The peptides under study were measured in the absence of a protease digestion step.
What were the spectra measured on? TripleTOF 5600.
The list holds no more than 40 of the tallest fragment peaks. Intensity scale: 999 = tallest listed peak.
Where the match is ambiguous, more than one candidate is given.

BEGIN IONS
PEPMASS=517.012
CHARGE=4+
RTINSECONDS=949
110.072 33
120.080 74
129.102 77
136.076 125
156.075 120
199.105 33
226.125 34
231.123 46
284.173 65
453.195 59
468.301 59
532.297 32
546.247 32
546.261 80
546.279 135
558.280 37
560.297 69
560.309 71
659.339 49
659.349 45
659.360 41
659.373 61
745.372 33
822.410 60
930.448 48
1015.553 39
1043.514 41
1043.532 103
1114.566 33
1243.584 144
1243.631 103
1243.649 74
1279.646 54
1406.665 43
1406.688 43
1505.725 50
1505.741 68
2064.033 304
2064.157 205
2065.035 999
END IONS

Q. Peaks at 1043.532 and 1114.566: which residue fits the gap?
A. Measured gap 71.034 versus residue mass 71.037: a match to alanine (A).

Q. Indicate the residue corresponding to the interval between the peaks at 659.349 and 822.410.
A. Peak-to-peak difference 163.061; matches tyrosine (Y), residue mass 163.063.

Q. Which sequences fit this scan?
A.
- RKM[Oxidation]GAPESGLAEYLFDKH: very strong

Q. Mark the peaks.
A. Imm-Y at 136.08, y1 at 156.08, b10 at 1043.53, b12 at 1243.63, y4 at 546.26, Imm-F at 120.08, b5 at 560.30, y2 at 284.17, y6 at 822.41, y11 at 1279.65, y13 at 1505.73, b9 at 930.45, y5 at 659.35, b13 at 1406.67, b11 at 1114.57, Imm-H at 110.07

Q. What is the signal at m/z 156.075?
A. The ion observed at m/z 156.075 is y1. It represents the last residue (H), charge 1+.